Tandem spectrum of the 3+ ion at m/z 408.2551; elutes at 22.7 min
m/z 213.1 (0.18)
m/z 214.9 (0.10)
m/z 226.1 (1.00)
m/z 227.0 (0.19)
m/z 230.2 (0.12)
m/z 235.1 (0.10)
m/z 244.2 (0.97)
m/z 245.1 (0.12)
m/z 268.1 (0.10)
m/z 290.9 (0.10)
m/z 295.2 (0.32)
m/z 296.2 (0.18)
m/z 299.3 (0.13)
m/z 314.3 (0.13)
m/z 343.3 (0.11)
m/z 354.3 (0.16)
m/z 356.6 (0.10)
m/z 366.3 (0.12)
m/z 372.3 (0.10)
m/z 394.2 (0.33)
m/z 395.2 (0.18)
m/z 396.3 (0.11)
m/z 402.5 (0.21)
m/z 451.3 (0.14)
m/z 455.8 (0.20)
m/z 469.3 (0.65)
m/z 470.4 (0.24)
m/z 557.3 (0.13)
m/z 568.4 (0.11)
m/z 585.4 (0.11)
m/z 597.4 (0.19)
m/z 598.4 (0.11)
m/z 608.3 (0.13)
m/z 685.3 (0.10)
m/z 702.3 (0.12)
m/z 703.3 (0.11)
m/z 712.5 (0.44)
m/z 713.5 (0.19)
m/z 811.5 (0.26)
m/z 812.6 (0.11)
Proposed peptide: QAIVVDKPKPK 99%
Modifications: none; Elemental formula: C56H99N15O15; Precursor error: -0.8 ppm; Matched intensity: 68%; Neutral mass: 1221.743 Da; Peptide ends: one end was not made by the enzyme
Matched peaks: 244.2 is y2, 372.3 is y3, 469.3 is y4, 597.4 is y5, 299.3 is y5++, 712.5 is y6, 811.5 is y7, 455.8 is y8++, 226.1 is y2-H2O, 354.3 is y3-H2O, 451.3 is y4-H2O, 295.2 is b3-H2O, 394.2 is b4-H2O, 608.3 is b6-H2O, 402.5 is prec-H2O+++, 470.4 is y4 isotope, 713.5 is y6 isotope, 812.6 is y7 isotope

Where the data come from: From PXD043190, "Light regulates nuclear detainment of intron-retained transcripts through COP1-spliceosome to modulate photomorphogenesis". The material is from Arabidopsis thaliana. Conditions of this sample: genotype: DCS5 overexpression (YFP tag); treatment: immunoprecipitation bait DCS5 (YFP tag). The proteins were cleaved with trypsin. Fragmentation: HCD; instrument: Orbitrap Fusion. Expect fragment mass errors of up to 0.5 m/z.